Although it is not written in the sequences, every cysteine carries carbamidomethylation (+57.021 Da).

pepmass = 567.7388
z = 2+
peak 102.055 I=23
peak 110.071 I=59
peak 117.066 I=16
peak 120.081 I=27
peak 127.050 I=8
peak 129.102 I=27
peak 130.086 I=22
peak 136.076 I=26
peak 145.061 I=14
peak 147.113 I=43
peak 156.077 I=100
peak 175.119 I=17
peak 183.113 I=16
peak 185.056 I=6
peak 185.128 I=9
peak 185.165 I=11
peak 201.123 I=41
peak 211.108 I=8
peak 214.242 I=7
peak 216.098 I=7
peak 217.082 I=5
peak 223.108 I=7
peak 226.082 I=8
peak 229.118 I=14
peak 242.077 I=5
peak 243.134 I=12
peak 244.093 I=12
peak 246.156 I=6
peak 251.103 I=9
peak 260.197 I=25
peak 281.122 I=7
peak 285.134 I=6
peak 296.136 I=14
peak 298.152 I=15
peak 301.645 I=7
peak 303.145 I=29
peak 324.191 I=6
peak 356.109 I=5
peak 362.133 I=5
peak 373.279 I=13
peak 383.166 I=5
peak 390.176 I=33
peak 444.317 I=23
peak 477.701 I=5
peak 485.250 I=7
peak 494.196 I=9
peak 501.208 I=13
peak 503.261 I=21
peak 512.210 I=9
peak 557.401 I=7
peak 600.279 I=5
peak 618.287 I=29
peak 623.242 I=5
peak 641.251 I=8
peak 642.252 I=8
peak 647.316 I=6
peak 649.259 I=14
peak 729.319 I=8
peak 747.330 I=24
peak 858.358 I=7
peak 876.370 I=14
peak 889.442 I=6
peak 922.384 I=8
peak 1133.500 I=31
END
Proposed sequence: GSNEEDLSFH
Confidence: secure
Theoretical neutral mass: 1133.4625 Da; Intensity explained: 53%; Backbone bonds with an ion: 8 of 9; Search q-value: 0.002; Precursor neutral mass: 1133.463 Da; Cleavage: one end was not made by the enzyme; Order not shown by the fragments: G1-S2
Fragment ions: 102.055: imm E, 110.071: imm H, 117.066: a2, 120.081: imm F, 127.050: b2-H2O, 145.061: b2, 156.077: y1, 183.113: internal LS-H2O, 201.123: internal LS, 216.098: internal NE-CO, 226.082: internal NE-H2O, 229.118: internal DL, 242.077: b3-NH3, 244.093: internal NE, 285.134: y2-H2O, 303.145: y2, 390.176: y3, 485.250: y4-H2O, 503.261: y4, 600.279: y5-H2O, 618.287: y5, 729.319: y6-H2O, 747.330: y6, 858.358: y7-H2O, 876.370: y7

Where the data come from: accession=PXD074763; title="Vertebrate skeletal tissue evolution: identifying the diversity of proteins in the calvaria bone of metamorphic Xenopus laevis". Organism: Xenopus laevis. Conditions of this sample: material: calvaria bone (frontoparietal); time: stage NF60 (metamorphic tadpole). Digestion protease: trypsin. These spectra were measured on Q Exactive HF-X. These are deconvoluted peaks, so an ion of higher charge, the precursor included, can appear at its 1+ m/z.